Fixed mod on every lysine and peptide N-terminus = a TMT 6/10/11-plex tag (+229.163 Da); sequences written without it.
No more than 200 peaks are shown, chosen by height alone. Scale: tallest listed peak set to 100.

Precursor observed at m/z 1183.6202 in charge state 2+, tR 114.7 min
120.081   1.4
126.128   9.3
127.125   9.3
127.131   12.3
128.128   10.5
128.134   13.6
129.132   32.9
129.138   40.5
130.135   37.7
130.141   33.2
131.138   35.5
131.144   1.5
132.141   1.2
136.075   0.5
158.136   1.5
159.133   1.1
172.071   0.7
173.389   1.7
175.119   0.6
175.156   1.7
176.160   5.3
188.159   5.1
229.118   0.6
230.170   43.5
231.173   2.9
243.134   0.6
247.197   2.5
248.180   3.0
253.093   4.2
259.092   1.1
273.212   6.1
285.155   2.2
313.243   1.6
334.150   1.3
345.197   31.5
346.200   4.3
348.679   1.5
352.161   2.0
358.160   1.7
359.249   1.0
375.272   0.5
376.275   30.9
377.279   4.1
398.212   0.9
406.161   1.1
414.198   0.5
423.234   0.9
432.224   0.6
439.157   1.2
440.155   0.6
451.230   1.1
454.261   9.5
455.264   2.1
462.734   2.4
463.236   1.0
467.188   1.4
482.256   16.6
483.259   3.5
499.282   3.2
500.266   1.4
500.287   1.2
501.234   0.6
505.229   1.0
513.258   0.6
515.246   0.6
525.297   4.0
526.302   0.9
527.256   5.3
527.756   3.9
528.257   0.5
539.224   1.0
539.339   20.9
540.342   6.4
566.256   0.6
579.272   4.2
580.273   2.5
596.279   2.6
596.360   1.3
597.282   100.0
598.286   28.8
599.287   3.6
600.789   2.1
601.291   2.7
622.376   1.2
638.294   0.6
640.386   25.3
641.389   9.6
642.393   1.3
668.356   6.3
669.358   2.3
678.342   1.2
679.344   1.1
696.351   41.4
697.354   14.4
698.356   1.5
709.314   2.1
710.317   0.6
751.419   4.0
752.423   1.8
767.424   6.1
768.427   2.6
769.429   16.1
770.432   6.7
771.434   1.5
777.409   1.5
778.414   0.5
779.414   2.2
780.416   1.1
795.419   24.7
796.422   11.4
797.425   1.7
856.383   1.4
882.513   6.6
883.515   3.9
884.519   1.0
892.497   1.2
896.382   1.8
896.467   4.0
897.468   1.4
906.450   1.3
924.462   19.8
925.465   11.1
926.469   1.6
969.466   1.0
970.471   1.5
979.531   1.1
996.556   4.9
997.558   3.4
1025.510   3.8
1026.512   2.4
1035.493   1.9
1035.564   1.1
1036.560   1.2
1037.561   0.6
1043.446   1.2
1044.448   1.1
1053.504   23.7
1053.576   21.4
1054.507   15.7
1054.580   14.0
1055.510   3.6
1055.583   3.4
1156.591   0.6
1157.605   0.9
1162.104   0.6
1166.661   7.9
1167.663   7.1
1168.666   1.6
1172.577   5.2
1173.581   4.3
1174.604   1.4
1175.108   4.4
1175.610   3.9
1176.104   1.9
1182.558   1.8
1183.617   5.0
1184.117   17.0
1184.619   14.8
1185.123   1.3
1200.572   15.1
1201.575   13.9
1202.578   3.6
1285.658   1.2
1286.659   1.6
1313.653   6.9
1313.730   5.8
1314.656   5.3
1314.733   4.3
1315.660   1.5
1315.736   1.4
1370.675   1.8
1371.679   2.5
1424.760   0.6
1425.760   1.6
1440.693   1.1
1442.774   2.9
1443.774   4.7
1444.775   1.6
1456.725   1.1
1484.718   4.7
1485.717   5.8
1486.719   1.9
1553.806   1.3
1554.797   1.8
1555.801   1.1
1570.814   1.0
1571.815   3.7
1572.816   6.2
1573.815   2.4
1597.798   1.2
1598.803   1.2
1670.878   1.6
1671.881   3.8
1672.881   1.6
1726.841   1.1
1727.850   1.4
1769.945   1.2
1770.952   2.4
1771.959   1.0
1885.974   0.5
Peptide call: DHDVVEEFIGNIETYK (confidence 99%)
Modified residues: only the fixed ones; Error: +2.2 ppm; Intensity explained: 89%; Cleavages seen: 15 of 15; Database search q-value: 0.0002
Assignments: 120.081 [F immonium] | 126.128 [reporter ion] | 127.125 [reporter ion] | 127.131 [reporter ion] | 128.128 [reporter ion] | 128.134 [reporter ion] | 129.132 [reporter ion] | 129.138 [reporter ion] | 130.135 [reporter ion] | 130.141 [reporter ion] | 131.138 [reporter ion] | 131.144 [reporter ion] | 132.141 [reporter ion+i] | 136.075 [Y immonium] | 172.071 [internal GN] | 229.118 [internal VE] | 230.170 [cleaved tag] | 231.173 [cleaved tag+i] | 243.134 [internal IE] | 253.093 [internal HD] | 259.092 [internal EE] | 285.155 [internal IGN] | 345.197 [b1] | 346.200 [b1+i] | 352.161 [internal HDV] | 358.160 [internal VEE] | 359.249 [y1-NH3] | 376.275 [y1] | 377.279 [y1+i] | 406.161 [internal EEF] | 414.198 [internal GNIE] | 432.224 [internal FIGN] | 451.230 [internal HDVV] | 454.261 [a2] | 455.264 [a2+i] | 482.256 [b2] | 483.259 [b2+i] | 505.229 [internal VEEF] | 539.339 [y2] | 540.342 [y2+i] | 579.272 [b3-H2O] | 580.273 [b3-H2O+i] | 597.282 [b3] | 598.286 [b3+i] | 599.287 [b3+2i] | 600.789 [b8(2+)] | 601.291 [b8(2+)+i] | 622.376 [y3-H2O] | 640.386 [y3] | 641.389 [y3+i] | 642.393 [y3+2i] | 668.356 [a4] | 669.358 [a4+i] | 678.342 [b4-H2O] | 679.344 [b4-H2O+i] | 696.351 [b4] | 697.354 [b4+i] | 698.356 [b4+2i] | 751.419 [y4-H2O] | 752.423 [y4-H2O+i] | 767.424 [a5] | 768.427 [a5+i] | 769.429 [y4] | 770.432 [y4+i] | 771.434 [y4+2i] | 777.409 [b5-H2O] | 778.414 [b5-H2O+i] | 795.419 [b5] | 796.422 [b5+i] | 797.425 [b5+2i] | 882.513 [y5] | 883.515 [y5+i] | 884.519 [y5+2i] | 896.467 [a6] | 897.468 [a6+i] | 906.450 [b6-H2O] | 924.462 [b6] | 925.465 [b6+i] | 926.469 [b6+2i] | 979.531 [y6-NH3] | 996.556 [y6] | 997.558 [y6+i] | 1025.510 [a7] | 1026.512 [a7+i] | 1035.493 [b7-H2O] | 1035.564 [y7-H2O] | 1036.560 [y7-H2O+i] | 1037.561 [y7-H2O+2i] | 1053.504 [b7] | 1053.576 [y7] | 1054.507 [b7+i] | 1054.580 [y7+i] | 1055.510 [b7+2i] | 1055.583 [y7+2i] | 1166.661 [y8] | 1167.663 [y8+i] | 1168.666 [y8+2i] | 1172.577 [a8] | 1173.581 [a8+i] | 1174.604 [precursor-H2O(2+)] | 1175.108 [precursor-NH3(2+)] | 1175.610 [precursor-NH3(2+)+i] | 1176.104 [precursor-NH3(2+)+2i] | 1183.617 [precursor(2+)] | 1200.572 [b8] | 1201.575 [b8+i] | 1202.578 [b8+2i] | 1285.658 [a9] | 1286.659 [a9+i] | 1313.653 [b9] | 1313.730 [y9] | 1314.656 [b9+i] | 1314.733 [y9+i] | 1315.660 [b9+2i] | 1315.736 [y9+2i] | 1370.675 [b10] | 1371.679 [b10+i] | 1424.760 [y10-H2O] | 1442.774 [y10] | 1443.774 [y10+i] | 1444.775 [y10+2i] | 1456.725 [a11] | 1484.718 [b11] | 1485.717 [b11+i] | 1486.719 [b11+2i] | 1553.806 [y11-H2O] | 1554.797 [y11-NH3] | 1555.801 [y11-NH3+i] | 1571.815 [y11] | 1572.816 [y11+i] | 1573.815 [y11+2i] | 1597.798 [b12] | 1598.803 [b12+i] | 1670.878 [y12] | 1726.841 [b13] | 1727.850 [b13+i] | 1769.945 [y13] | 1770.952 [y13+i] | 1771.959 [y13+2i]

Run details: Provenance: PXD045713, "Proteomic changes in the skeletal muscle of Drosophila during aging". The sample comes from Drosophila melanogaster. The sample: run type: fraction series; strain: w1118; material: thorax (skeletal muscle), male; mixed conditions: age 1 week and 8 weeks; fraction: 12. Proteolytic enzyme: trypsin. Run on Orbitrap Fusion, fragmented with HCD.